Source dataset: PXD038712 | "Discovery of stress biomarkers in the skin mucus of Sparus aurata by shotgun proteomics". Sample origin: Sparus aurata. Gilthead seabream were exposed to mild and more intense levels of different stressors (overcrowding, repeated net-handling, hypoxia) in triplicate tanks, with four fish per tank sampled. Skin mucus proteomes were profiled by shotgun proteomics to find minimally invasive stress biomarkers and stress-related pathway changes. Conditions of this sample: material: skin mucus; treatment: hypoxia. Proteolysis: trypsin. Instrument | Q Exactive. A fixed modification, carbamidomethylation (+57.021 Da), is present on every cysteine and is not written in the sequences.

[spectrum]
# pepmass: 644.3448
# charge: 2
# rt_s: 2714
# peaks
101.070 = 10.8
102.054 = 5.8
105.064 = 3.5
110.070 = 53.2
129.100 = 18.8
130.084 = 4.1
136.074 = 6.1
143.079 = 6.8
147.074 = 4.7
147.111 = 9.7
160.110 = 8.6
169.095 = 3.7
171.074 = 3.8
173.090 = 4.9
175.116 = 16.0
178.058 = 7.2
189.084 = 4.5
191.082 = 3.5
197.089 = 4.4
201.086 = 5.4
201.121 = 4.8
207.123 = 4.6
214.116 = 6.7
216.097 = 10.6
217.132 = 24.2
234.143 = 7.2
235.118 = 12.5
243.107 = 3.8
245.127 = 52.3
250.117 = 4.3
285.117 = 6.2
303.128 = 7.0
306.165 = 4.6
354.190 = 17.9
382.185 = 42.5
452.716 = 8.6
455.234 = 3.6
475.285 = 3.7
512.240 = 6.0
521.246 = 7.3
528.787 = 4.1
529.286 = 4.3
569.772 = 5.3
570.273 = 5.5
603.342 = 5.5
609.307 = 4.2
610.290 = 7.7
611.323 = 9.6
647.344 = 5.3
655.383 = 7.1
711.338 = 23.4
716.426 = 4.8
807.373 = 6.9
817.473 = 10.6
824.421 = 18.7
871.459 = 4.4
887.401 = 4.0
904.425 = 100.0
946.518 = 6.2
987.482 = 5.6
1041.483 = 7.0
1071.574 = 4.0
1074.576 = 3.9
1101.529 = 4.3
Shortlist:
1. VNQETLQQLSK | 90%
Monoisotopic mass: 1286.6830 Da
Precursor error: -6.2 ppm
Cleavages seen: 8 of 10
Organism: Sparus aurata
Precursor neutral mass: 1286.675 Da
Order not shown by the fragments: V1-N2, Q8-L9
Identified fragments: 101.070 is Q immonium; 102.054 is E immonium; 129.100 is y1-H2O+; 130.084 is y1-NH3+; 147.111 is y1+; 197.089 is b2-NH3+; 214.116 is b2+; 234.143 is y2+; 475.285 is y4+; 528.787 is y9-H2O++; 529.286 is y9-H2O++ 13C; 603.342 is y5+; 716.426 is y6+; 817.473 is y7+; 946.518 is y8+; 1074.576 is y9+